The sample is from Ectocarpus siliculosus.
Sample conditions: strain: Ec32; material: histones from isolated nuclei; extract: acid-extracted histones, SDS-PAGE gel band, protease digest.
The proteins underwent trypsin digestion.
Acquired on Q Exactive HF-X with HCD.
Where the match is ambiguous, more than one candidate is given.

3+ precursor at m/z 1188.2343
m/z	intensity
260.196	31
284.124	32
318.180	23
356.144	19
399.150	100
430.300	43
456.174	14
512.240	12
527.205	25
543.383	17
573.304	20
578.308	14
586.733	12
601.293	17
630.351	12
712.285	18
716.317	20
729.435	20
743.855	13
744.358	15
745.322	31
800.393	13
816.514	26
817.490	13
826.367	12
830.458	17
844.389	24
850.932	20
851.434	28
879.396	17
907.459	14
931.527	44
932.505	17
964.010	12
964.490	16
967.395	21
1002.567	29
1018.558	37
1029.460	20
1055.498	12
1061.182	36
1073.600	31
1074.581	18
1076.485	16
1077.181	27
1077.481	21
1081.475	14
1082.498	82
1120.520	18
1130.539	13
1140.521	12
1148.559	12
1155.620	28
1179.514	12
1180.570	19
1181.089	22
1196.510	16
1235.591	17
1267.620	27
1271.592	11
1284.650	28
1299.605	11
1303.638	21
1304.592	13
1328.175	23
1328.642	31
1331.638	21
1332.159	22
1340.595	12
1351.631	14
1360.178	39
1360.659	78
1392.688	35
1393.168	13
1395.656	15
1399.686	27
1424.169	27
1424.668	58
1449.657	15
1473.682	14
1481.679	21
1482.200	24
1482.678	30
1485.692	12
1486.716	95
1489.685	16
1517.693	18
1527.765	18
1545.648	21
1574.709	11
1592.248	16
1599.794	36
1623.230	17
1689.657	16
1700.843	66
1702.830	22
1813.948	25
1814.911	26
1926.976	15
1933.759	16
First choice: FGLPDADGAGGAC[+71.0371]TNAM[+15.9949]LLTLSDEHSDSWLGLLK (prob. 0.70)
Ions assigned: y2 (260.196), y4 (430.300), y5 (543.383), y7 (816.514), y8 (931.527), y9 (1018.558), y10 (1155.620), y10(2+) (578.308), y11 (1284.650), y12 (1399.686), y13 (1486.716), y13(2+) (743.855), y14 (1599.794), y14(2+) (800.393), y15 (1700.843), y15(2+) (850.932), y16 (1813.948), y16(2+) (907.459), y17(2+) (964.010), y21(2+) (1180.570), y22(2+) (1267.620), y24(2+) (1331.638), y25(2+) (1360.178), y26(2+) (1395.656), y27(2+) (1424.169), y28(2+) (1481.679), y30(2+) (1574.709), y31(2+) (1623.230), y31(3+) (1082.498), b3 (318.180), b6 (601.293), b7 (716.317), b9 (844.389), b12 (1029.460), y25-NH3(2+) (1351.631), b9-H2O (826.367), a6 (573.304), int PDA (284.124), int PDAD (399.150), int PDADG (456.174), int PDADGA (527.205), y13(2+) 13C (744.358), y15(2+) 13C (851.434), y27(2+) 13C (1424.668)